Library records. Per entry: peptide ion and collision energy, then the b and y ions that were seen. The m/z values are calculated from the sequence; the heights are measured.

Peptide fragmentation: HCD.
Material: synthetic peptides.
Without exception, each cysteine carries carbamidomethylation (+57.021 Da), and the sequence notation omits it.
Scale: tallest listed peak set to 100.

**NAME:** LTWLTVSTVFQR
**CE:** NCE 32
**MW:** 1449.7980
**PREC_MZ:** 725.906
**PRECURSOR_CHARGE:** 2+
No.	m/z	intensidad (%)	asignación
1	175.119	9	y1
2	215.139	9	b2
3	303.178	5	y2
4	401.218	15	b3
5	450.246	10	y3
6	514.302	3	b4
7	549.314	7	y4
8	650.362	14	y5
9	737.394	61	y6
10	836.462	40	y7
11	937.510	100	y8
12	1050.594	41	y9
13	1236.674	14	y10

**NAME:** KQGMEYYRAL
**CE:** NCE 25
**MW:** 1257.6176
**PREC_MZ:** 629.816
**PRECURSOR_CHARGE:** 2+
No.	m/z	intensidad (%)	asignación
1	132.102	2	y1
2	203.139	4	y2
3	257.161	20	b2
4	314.182	4	b3
5	359.240	9	y3
6	445.223	7	b4
7	522.303	19	y4
8	528.750	20	b8^2+
9	564.269	14	b9^2+
10	565.769	33	y9^2+
11	574.265	9	b5
12	685.367	28	y5
13	737.329	4	b6
14	814.409	21	y6
15	900.392	2	b7
16	945.450	9	y7
17	1002.471	100	y8
18	1130.530	69	y9

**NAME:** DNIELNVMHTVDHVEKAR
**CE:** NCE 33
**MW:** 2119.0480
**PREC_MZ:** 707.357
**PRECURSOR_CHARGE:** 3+
No.	m/z	intensidad (%)	asignación
1	175.119	18	y1
2	230.077	100	b2
3	246.156	4	y2
4	343.161	18	b3
5	370.214	8	y6^2+
6	374.251	8	y3
7	472.204	10	b4
8	503.294	10	y4
9	527.786	6	y9^2+
10	596.315	24	y10^2+
11	602.362	8	y5
12	661.835	22	y11^2+
13	711.370	12	y12^2+
14	739.421	24	y6
15	768.391	31	y13^2+
16	824.933	37	y14^2+
17	854.448	10	y7
18	889.454	49	y15^2+
19	945.996	12	y16^2+
20	953.516	10	y8
21	1054.564	18	y9
22	1191.623	10	y10
23	1322.663	6	y11

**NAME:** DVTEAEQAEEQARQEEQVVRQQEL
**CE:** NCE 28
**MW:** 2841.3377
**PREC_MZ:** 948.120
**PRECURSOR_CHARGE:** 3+
No.	m/z	intensidad (%)	asignación
1	215.103	47	b2
2	316.150	25	b3
3	445.193	17	b4
4	516.230	19	b5
5	645.273	14	b6
6	673.363	20	y5
7	771.405	21	y12^2+
8	772.431	20	y6
9	773.331	5	b7
10	806.924	21	y13^2+
11	844.368	11	b8
12	870.953	19	y14^2+
13	935.474	43	y15^2+
14	973.411	4	b9
15	999.558	11	y8
16	999.996	61	y16^2+
17	1035.514	98	y17^2+
18	1099.543	72	y18^2+
19	1128.601	6	y9
20	1164.065	90	y19^2+
21	1199.583	100	y20^2+
22	1264.105	27	y21^2+
23	1291.608	4	b22^2+
24	1314.628	35	y22^2+

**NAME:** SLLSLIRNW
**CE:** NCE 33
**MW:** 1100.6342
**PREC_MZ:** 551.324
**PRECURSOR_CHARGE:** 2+
No.	m/z	intensidad (%)	asignación
1	201.123	52	b2
2	205.097	6	y1
3	314.207	10	b3
4	319.140	3	y2
5	351.208	1	y5^2+
6	401.239	4	b4
7	475.241	13	y3
8	588.325	33	y4
9	701.409	29	y5
10	783.509	4	b7
11	788.441	100	y6
12	897.552	4	b8
13	901.525	63	y7

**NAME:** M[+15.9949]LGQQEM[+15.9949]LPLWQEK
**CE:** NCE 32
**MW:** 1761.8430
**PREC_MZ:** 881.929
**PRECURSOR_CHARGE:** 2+
No.	m/z	intensidad (%)	asignación
1	147.113	6	y1
2	261.127	37	b2
3	276.155	13	y2
4	318.148	12	b3
5	404.214	20	y3
6	446.207	9	b4
7	574.265	5	b5
8	590.293	36	y4
9	703.308	3	b6
10	703.377	4	y5
11	800.430	100	y6
12	850.343	1	b7
13	913.514	20	y7
14	963.427	5	b8
15	1060.550	11	y8
16	1189.592	14	y9
17	1317.651	9	y10
18	1445.709	1	y11
19	1502.731	9	y12

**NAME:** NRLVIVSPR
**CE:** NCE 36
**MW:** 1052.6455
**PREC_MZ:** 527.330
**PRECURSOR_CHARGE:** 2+
No.	m/z	intensidad (%)	asignación
1	175.119	38	y1
2	271.151	28	b2
3	272.172	16	y2
4	359.204	15	y3
5	384.235	6	b3
6	458.272	32	y4
7	470.309	7	y8^2+
8	483.304	8	b4
9	571.356	55	y5
10	596.388	34	b5
11	670.425	53	y6
12	695.456	31	b6
13	782.488	51	b7
14	783.509	100	y7

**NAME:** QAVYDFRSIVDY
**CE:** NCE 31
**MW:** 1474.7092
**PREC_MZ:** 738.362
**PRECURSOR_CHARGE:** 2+
No.	m/z	intensidad (%)	asignación
1	182.081	28	y1
2	200.103	64	b2
3	297.108	68	y2
4	299.171	59	b3
5	396.177	7	y3
6	638.814	62	y10^2+
7	647.825	14	b11^2+
8	752.394	13	y6
9	899.462	83	y7
10	967.463	5	b8
11	1014.489	60	y8
12	1080.547	10	b9
13	1177.552	100	y9
14	1179.616	12	b10
15	1276.621	69	y10
16	1294.643	6	b11
17	1347.658	10	y11

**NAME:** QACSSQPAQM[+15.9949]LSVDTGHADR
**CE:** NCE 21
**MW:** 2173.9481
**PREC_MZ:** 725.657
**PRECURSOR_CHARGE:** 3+
No.	m/z	intensidad (%)	asignación
1	200.103	5	b2
2	662.256	9	b6
3	673.312	9	y12^2+
4	757.357	100	y14^2+
5	771.338	5	y7
6	821.386	14	y15^2+
7	864.902	14	y16^2+
8	908.418	18	y17^2+
9	957.438	9	y9
10	988.433	18	y18^2+

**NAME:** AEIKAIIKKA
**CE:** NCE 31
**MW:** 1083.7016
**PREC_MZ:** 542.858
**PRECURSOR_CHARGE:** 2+
No.	m/z	intensidad (%)	asignación
1	201.087	85	b2
2	218.150	100	y2
3	314.171	16	b3
4	346.245	29	y3
5	386.276	27	y7^2+
6	442.266	10	b4
7	442.818	70	y8^2+
8	498.334	73	b9^2+
9	507.340	36	y9^2+
10	513.303	49	b5
11	572.413	24	y5
12	626.387	66	b6
13	643.450	59	y6
14	739.471	50	b7
15	771.545	53	y7
16	867.566	25	b8
17	884.629	18	y8

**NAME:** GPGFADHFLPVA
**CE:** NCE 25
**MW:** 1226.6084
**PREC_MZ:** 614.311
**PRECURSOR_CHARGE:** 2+
No.	m/z	intensidad (%)	asignación
1	155.081	4	b2
2	189.123	3	y2
3	212.103	3	b3
4	286.176	88	y3
5	342.197	5	y6^2+
6	359.171	2	b4
7	399.260	3	y4
8	430.208	2	b5
9	471.727	12	b9^2+
10	520.253	76	b10^2+
11	569.788	41	b11^2+
12	585.801	2	y11^2+
13	682.294	2	b7
14	798.414	1	y7
15	829.363	7	b8
16	869.452	4	y8
17	942.447	100	b9
18	1016.520	1	y9
19	1073.542	4	y10
20	1138.568	3	b11

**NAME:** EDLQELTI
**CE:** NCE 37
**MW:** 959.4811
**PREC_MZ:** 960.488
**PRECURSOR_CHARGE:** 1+
No.	m/z	intensidad (%)	asignación
1	132.102	4	y1
2	233.150	14	y2
3	245.077	100	b2
4	358.161	40	b3
5	486.219	14	b4
6	615.262	11	b5

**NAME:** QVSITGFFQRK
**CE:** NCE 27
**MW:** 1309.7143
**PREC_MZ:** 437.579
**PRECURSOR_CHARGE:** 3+
No.	m/z	intensidad (%)	asignación
1	147.113	2	y1
2	228.134	3	b2
3	289.674	9	y4^2+
4	303.214	3	y2
5	363.208	9	y5^2+
6	391.719	21	y6^2+
7	431.272	13	y3
8	442.243	100	y7^2+
9	498.785	18	y8^2+
10	542.301	91	y9^2+
11	578.341	31	y4
12	582.812	3	b10^2+
13	591.835	7	y10^2+
14	725.409	7	y5
15	782.431	19	y6
16	883.478	24	y7